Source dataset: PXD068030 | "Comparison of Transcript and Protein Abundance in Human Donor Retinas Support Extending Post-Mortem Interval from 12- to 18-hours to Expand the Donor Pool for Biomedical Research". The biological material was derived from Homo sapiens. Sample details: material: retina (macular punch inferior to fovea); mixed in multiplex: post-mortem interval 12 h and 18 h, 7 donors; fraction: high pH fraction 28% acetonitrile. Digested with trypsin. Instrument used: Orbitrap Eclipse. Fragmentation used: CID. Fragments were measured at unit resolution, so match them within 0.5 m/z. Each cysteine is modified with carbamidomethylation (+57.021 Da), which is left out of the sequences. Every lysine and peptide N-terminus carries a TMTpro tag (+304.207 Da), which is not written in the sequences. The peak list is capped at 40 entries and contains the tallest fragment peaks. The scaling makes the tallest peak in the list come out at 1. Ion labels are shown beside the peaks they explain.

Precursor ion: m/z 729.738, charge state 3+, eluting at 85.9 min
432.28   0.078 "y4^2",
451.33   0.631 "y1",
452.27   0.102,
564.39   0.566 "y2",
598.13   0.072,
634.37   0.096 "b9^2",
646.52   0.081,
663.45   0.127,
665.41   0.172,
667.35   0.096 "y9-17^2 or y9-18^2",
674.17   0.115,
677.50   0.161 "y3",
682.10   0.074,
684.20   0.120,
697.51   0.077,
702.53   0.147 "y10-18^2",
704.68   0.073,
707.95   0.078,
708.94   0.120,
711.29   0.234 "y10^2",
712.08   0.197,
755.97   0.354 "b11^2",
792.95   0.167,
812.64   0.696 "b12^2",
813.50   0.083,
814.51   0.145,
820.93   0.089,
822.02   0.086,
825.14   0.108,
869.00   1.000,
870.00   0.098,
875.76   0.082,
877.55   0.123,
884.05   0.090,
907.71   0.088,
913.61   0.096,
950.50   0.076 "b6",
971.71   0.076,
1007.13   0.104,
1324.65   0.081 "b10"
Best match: FQEGALDDSGWLIK
Assignment confidence: 0.99
Modified residues: only the fixed ones | Formula: C88[13C]14H157N19[15N]4O29 | Bond coverage: 7 of 13 | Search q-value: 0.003 | Residues the ladder does not order: F1-G4, A5-L6, D7-S9